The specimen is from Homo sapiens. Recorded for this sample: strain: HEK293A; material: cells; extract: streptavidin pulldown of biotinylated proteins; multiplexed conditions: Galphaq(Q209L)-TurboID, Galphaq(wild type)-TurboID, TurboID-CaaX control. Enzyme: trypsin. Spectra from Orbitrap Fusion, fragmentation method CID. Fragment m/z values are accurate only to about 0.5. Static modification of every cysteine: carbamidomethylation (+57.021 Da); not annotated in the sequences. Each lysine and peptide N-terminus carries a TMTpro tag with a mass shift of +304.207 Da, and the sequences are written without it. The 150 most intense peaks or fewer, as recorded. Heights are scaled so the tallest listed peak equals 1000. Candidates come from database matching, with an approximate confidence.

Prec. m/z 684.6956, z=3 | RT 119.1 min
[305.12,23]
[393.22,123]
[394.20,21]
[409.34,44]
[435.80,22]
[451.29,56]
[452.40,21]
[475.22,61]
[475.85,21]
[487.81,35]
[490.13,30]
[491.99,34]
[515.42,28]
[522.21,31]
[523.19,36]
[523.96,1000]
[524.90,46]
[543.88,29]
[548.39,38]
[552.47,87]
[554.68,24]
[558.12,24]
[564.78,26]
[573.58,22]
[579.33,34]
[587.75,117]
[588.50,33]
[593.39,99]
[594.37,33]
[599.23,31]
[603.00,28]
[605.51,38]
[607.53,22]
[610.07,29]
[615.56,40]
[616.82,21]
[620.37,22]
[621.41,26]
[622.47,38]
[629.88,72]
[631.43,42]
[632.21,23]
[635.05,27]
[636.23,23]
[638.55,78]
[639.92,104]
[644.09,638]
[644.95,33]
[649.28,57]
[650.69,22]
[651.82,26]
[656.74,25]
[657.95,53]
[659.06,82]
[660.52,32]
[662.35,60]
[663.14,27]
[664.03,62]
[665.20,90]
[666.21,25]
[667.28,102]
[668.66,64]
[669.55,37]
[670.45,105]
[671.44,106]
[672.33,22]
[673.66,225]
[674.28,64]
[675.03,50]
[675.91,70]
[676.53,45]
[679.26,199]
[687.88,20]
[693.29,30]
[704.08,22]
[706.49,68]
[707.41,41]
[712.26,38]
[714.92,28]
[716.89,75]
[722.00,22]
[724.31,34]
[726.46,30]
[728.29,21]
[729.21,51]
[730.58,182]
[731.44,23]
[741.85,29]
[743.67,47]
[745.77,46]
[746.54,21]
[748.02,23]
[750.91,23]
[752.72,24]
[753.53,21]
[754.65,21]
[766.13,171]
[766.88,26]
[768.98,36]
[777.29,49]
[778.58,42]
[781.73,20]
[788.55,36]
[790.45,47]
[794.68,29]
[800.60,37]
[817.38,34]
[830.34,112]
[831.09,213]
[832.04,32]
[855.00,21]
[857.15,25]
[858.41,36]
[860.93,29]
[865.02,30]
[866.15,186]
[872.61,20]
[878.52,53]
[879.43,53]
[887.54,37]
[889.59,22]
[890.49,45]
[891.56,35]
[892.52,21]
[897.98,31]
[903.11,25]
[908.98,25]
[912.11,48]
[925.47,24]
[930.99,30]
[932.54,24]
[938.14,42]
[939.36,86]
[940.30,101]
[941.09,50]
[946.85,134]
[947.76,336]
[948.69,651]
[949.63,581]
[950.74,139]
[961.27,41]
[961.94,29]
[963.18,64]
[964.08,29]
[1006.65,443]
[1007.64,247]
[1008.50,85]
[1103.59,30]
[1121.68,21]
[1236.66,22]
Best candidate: NRLENDGATALAEAFR, 99%
Modified residues: only the fixed ones; Theoretical neutral mass: 2051.0721 Da; Error: -3.4 ppm; Bonds covered: 9 of 15; Species: Homo sapiens; Precursor neutral mass: 2051.065 Da
Peak identities:
393.22	y3
394.20	y3 M+1
523.96	b6++
552.47	b7++ or y11-H2O++
587.75	b8++
593.39	y5
594.37	y5 M+1
665.20	b10-H2O++
670.45	b3-H2O
671.44	b3-NH3
672.33	b3-NH3 M+1
706.49	y6
707.41	y6 M+1
730.58	b11++ or y14-H2O++
766.13	b12++
830.34	b13++
866.15	b14++
878.52	y8
939.36	b15++
1006.65	y10
1007.64	y10 M+1
1121.68	y11